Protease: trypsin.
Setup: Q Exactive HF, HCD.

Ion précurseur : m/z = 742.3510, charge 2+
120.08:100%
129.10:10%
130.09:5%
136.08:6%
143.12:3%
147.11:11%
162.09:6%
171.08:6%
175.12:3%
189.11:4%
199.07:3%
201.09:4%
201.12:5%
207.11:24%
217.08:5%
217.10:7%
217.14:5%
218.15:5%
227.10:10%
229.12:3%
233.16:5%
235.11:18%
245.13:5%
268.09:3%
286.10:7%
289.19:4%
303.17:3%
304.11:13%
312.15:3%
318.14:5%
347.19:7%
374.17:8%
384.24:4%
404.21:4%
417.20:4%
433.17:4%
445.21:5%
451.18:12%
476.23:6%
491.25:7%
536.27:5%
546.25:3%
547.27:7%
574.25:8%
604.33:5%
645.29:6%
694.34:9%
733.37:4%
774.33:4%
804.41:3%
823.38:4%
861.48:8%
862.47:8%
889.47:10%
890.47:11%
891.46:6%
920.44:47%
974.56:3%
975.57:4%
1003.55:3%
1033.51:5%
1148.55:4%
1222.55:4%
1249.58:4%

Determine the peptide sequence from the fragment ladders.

With m/z 742.3510 and charge 2+, the precursor has a neutral mass of 1482.687 Da.

y series from the C-terminal end, starting value H2O + H+ (19.018):
y1 147.11: +128.09 = K
y3 347.19: +200.08 = a mass that would fit A + E
y4 476.23: +129.04 = E
y5 547.27: +71.04 = A
y6 694.34: +147.07 = F
y7 823.38: +129.04 = E
y8 920.44: +97.06 = P
y9 1033.51: +113.07 = L/I
y10 1148.55: +115.04 = D
y11 1249.58: +101.03 = T
From the last y ion to the whole peptide (MH+): 234.11 = a mass that would fit A + Y, or F + S, or H + P

b ladder (N-terminus first), start = proton (1.007):
b2 235.11: +234.10 = a mass that would fit A + Y, or F + S, or H + P
b4 451.18: +216.07 = a mass that would fit D + T, or E + S

That gives [234.10 Da]TDLPEFAE[200.08 Da]K; these steps do not settle the rest. Each L may be isoleucine.

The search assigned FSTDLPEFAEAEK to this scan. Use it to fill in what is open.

234.10 Da is FS, whose residues add up to 234.100.
200.08 Da is AE, whose residues add up to 200.080.
Calculated mass 1482.688 Da; observed 1482.687 Da.

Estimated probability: 0.98
Annotation:
120.08 immonium F
920.44 y8+
207.11 a2+
235.11 b2+
304.11 int STD
451.18 b4+
147.11 y1+
129.10 y1-H2O+
227.10 int PE
694.34 y6+
574.25 int PEFAE
374.17 int PEF
547.27 y5+
347.19 y3+
286.10 int STD-H2O
217.10 b2-H2O+
476.23 y4+
645.29 int PEFAEA
445.21 int PEFA
318.14 b3-H2O+
217.08 int TD
1033.51 y9+
130.09 y1-NH3+
201.12 int DL-CO
823.38 y7+
433.17 b4-H2O+
201.09 int AE
1148.55 y10+
1249.58 y11+
199.07 int TD-H2O
546.25 b5-H2O+
229.12 int DL